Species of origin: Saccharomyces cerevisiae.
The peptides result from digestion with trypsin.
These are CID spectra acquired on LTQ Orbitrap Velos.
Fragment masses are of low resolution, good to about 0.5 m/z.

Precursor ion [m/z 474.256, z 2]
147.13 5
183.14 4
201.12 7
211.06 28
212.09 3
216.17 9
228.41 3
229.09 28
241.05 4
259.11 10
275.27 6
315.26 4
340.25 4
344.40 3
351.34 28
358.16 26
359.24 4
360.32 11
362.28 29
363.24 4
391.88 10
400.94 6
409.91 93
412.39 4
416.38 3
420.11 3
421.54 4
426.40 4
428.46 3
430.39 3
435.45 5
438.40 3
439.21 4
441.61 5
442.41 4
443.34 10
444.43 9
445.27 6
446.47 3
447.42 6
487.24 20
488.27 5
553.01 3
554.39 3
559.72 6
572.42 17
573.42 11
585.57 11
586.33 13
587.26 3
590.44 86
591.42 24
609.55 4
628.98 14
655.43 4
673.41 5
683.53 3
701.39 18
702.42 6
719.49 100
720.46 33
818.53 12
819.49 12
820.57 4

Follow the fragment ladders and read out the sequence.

Precursor m/z 474.256 at 2+ works out to 946.497 Da neutral mass.

y series read C-terminus first; origin at water plus a proton (19.018):
y1 147.13: +128.11 = K/Q
y2 275.27: +128.14 = K/Q
y3 362.28: +87.01 = S
y5 590.44: +228.16 = a mass that would fit D + L/I, or E + V, or M + P, or N + N
y6 719.49: +129.05 = E
y7 818.53: +99.04 = V
The whole peptide (MH+) lies 128.97 above the last y ion, matching a mass that would fit E

b series, N-terminal end first, starting from the mass of a proton (1.007):
b2 229.09: +228.08 = a mass that would fit D + L/I, or E + V, or M + P, or N + N
b3 358.16: +129.07 = E
b4 487.24: +129.08 = E
b5 586.33: +99.09 = V
b6 673.41: +87.08 = S
From the end of the b ladder to the whole peptide (MH+, less water): 256.08 = a mass that would fit K/Q + K/Q

Combined: [128.97 Da]VEEVS(K/Q)(K/Q). These steps give only the mass of each gap.

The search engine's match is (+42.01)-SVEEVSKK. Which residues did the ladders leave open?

Gap 128.97 -> (+42.01)-S (129.043)
Total: 946.497 Da calculated, 946.497 Da from the precursor.

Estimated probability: 0.99
Fragment annotation: {"147.13": "y1", "275.27": "y2", "362.28": "y3", "590.44": "y5", "719.49": "y6", "360.32": "y6²⁺", "818.53": "y7", "409.91": "y7²⁺", "229.09": "b2", "358.16": "b3", "487.24": "b4", "586.33": "b5", "673.41": "b6", "443.34": "y4-H2O", "572.42": "y5-H2O", "701.39": "y6-H2O", "351.34": "y6-H2O²⁺", "211.06": "b2-H2O", "340.25": "b3-H2O", "655.43": "b6-H2O", "201.12": "a2", "359.24": "b3 isotope", "363.24": "y3 isotope", "488.27": "b4 isotope", "587.26": "b5 isotope", "591.42": "y5 isotope", "720.46": "y6 isotope"}